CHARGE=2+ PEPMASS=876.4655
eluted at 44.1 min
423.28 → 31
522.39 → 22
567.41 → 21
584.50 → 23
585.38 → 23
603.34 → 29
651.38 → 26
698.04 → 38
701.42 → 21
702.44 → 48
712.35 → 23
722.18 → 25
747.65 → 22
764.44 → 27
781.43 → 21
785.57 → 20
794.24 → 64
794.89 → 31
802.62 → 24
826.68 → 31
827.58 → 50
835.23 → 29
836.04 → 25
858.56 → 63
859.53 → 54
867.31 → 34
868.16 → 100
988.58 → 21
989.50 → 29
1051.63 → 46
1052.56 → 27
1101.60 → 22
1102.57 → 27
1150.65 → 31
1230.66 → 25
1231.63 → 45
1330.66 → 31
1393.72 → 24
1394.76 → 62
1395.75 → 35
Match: VPILVELDGDVNGHKF
Probability correct: 99%
Theoretical neutral mass: 1750.9254 Da
Precursor error: -5.1 ppm
Cleavages seen: 7 of 15
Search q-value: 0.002
Protein match: Green fluorescent protein (GFP, P42212)
Protein's organism: Aequorea victoria
Measured neutral mass: 1750.916 Da
Residues the ladder does not order: V1-I3, D8-D10, N12-F16
Identified fragments: 701.42 y6, 988.58 y9, 1101.60 y10, 1230.66 y11, 722.18 y13++, 423.28 b4, 522.39 b5, 651.38 b6, 764.44 b7, 1051.63 b10, 1150.65 b11, 867.31 precursor-H2O++, 1052.56 b10 M+1

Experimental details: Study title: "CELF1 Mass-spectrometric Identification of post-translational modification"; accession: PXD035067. Sample origin: Homo sapiens. Sample details: strain: MCF-10A; material: cells, GFP-CELF1 immunoprecipitate gel band; genotype: overexpression of GFP-tagged wild-type CELF1; extract: chymotrypsin digest. The digesting enzyme was chymotrypsin. For these measurements the instrument was Orbitrap Fusion Lumos and fragmentation was done by CID. Low-resolution MS/MS; allow 0.5 m/z on fragment masses.